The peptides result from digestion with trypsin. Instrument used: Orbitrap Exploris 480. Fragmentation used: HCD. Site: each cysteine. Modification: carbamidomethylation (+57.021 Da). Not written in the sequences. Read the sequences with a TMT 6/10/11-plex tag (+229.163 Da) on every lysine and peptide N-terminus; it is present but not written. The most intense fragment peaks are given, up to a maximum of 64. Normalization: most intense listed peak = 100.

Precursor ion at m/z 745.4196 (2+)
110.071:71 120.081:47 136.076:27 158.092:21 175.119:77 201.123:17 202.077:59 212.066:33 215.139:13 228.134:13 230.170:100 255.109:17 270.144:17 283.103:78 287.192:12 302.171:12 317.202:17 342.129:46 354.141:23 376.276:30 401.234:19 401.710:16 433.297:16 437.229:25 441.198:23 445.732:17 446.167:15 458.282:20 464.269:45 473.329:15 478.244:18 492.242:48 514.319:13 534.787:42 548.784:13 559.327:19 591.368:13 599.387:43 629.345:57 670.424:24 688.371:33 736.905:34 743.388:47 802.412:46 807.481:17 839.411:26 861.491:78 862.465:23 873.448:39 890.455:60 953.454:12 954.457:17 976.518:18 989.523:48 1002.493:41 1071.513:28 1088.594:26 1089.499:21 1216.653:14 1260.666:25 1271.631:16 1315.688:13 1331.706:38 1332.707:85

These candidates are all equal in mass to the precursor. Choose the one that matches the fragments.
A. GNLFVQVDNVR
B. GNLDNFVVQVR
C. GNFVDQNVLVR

Choice B, GNLDNFVVQVR.

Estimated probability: 0.99
Annotated peaks: imm(F) at 120.081; y1-17 at 158.092; y1 at 175.119; tag ion at 230.170; b1 at 287.192; b2 at 401.234; b3 at 514.319; b4 at 629.345; p-17(2+) at 736.905; b5 at 743.388; y7 at 861.491; a6 at 862.465; b6 at 890.455; y8 at 976.518; b7 at 989.523; b8 at 1088.594; b9 at 1216.653